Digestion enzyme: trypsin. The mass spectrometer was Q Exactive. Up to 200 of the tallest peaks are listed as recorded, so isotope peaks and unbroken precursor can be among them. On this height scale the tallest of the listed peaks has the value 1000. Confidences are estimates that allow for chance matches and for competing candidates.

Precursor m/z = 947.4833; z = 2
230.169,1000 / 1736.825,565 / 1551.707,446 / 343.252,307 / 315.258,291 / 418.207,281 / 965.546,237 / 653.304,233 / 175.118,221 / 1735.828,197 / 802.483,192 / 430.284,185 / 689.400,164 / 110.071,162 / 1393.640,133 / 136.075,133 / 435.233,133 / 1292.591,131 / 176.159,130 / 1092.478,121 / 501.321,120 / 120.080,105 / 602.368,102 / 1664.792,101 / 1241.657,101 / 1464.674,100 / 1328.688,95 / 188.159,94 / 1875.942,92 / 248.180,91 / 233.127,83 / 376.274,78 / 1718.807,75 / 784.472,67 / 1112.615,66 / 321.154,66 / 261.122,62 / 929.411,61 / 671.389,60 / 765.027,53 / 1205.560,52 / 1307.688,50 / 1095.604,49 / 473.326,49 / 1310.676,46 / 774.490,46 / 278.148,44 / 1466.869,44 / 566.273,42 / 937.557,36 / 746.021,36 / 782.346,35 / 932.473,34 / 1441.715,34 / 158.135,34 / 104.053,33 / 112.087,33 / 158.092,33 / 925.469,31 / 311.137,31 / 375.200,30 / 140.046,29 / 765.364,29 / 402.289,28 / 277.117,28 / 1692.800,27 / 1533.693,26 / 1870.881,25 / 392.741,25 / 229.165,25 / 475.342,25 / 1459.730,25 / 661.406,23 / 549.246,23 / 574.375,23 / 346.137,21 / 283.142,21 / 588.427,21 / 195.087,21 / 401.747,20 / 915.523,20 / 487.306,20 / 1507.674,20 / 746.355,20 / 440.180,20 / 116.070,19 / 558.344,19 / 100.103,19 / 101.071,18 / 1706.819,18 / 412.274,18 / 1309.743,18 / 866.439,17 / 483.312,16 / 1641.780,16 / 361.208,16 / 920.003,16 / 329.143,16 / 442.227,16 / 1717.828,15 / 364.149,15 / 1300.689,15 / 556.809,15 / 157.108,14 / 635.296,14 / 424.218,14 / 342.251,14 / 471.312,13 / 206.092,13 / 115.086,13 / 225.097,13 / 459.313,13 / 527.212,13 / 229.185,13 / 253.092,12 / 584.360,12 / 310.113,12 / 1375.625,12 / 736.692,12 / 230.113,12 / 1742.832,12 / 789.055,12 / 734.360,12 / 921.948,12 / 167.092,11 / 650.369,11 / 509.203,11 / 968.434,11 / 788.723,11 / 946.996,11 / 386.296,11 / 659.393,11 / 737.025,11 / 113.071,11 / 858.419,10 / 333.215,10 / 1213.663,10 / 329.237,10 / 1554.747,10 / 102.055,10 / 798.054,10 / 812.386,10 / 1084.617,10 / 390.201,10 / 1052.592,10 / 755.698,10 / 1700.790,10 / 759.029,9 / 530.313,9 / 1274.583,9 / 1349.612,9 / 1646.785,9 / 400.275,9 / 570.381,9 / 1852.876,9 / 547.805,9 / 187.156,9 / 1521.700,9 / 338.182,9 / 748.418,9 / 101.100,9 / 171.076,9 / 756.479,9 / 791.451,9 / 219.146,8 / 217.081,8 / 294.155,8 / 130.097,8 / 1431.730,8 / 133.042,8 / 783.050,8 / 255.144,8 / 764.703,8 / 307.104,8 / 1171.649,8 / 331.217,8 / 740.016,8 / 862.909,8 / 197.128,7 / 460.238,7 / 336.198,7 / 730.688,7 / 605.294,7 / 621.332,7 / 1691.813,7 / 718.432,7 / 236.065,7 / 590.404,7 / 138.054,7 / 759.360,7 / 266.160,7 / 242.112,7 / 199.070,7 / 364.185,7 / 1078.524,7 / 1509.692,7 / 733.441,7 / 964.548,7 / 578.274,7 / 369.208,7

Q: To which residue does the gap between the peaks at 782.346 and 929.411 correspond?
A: Gap: 147.065 | Match: phenylalanine (F) | Residue mass: 147.068

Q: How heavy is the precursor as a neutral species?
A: M = (m/z − 1.00728) × 2 = 1892.952 Da.

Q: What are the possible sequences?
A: (tmt)-ISATSIYFESMPYR - 99%

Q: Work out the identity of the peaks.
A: {"230.169": "whole tag", "1551.707": "y13", "343.252": "b1", "315.258": "a1", "418.207": "y3-NH3", "965.546": "b7", "653.304": "y5", "175.118": "y1", "802.483": "b6", "430.284": "b2", "689.400": "b5", "1393.640": "y11", "136.075": "Imm-Y", "435.233": "y3", "1292.591": "y10", "1092.478": "y8", "501.321": "b3", "120.080": "Imm-F", "602.368": "b4", "1241.657": "b9", "1464.674": "y12", "1328.688": "b10", "233.127": "int. PY-CO", "784.472": "b6-H2O", "1112.615": "b8", "321.154": "y2-NH3", "261.122": "int. PY", "929.411": "y7", "671.389": "b5-H2O", "1205.560": "y9", "473.326": "a3", "1310.676": "b10-H2O", "774.490": "a6", "566.273": "y4", "937.557": "a7", "782.346": "y6", "1441.715": "b11-H2O", "104.053": "Imm-M", "112.087": "Imm-R-NH3", "158.092": "y1-NH3", "311.137": "int. YF", "402.289": "a2", "277.117": "int. FE", "1533.693": "y13-H2O", "1459.730": "b11", "661.406": "a5", "549.246": "y4-NH3", "574.375": "a4", "346.137": "int. FES-H2O", "283.142": "int. YF-CO", "440.180": "int. YFE", "412.274": "b2-H2O", "483.312": "b3-H2O", "364.149": "int. FES", "1300.689": "a10", "157.108": "y1-H2O", "635.296": "y5-H2O", "424.218": "int. IYF", "527.212": "int. YFES", "584.360": "b4-H2O", "1375.625": "y11-H2O", "1213.663": "a9", "102.055": "Imm-E", "1084.617": "a8", "1274.583": "y10-H2O", "338.182": "y2", "217.081": "int. ES", "1431.730": "a11", "199.070": "int. ES-H2O", "364.185": "int. SIY"}

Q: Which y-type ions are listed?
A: y1, y2, y3, y4, y5, y6, y7, y8, y9, y10, y11, y12 and y13.

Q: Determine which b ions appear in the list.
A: b1, b2, b3, b4, b5, b6, b7, b8, b9, b10 and b11.

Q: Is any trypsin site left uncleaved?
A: No site was missed.

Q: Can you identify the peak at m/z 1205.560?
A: The peak at m/z 1205.560 comes from y9, that is, the last 9 residues (IYFESMPYR), charge 1+.